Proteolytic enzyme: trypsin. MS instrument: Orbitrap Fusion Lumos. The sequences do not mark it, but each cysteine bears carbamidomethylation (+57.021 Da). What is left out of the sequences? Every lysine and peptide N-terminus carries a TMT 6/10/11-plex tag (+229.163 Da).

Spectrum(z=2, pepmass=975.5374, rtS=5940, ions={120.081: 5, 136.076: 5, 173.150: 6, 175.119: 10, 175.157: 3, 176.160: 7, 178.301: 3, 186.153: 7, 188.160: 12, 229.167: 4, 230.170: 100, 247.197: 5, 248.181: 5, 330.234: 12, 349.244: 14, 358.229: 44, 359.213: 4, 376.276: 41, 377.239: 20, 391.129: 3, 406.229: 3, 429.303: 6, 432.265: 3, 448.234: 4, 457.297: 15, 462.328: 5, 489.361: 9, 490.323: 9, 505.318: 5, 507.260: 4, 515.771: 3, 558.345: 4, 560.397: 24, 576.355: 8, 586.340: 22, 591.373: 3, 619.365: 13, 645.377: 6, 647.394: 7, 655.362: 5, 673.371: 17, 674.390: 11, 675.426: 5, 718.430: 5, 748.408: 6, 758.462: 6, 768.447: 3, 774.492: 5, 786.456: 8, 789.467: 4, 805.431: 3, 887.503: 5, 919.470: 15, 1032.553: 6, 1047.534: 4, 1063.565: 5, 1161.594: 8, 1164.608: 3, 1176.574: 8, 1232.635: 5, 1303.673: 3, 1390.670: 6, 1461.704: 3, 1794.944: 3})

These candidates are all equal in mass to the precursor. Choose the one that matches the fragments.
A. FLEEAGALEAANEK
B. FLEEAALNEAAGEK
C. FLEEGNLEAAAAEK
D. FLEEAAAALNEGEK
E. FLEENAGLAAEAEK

FLEEGNLEAAAAEK, candidate C. The counts of b and y ions that match are 6 for A, 6 for B, 16 for C, 8 for D and 7 for E.

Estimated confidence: 99%
Interpreted peaks: 120.081 imm(F); 230.170 whole tag; 349.244 a1; 376.276 y1; 377.239 b1; 462.328 a2; 490.323 b2; 505.318 y2; 558.345 y3-H2O; 576.355 y3; 591.373 a3; 619.365 b3; 647.394 y4; 718.430 y5; 748.408 b4; 789.467 y6; 805.431 b5; 919.470 b6; 1032.553 b7; 1161.594 b8; 1232.635 b9; 1303.673 b10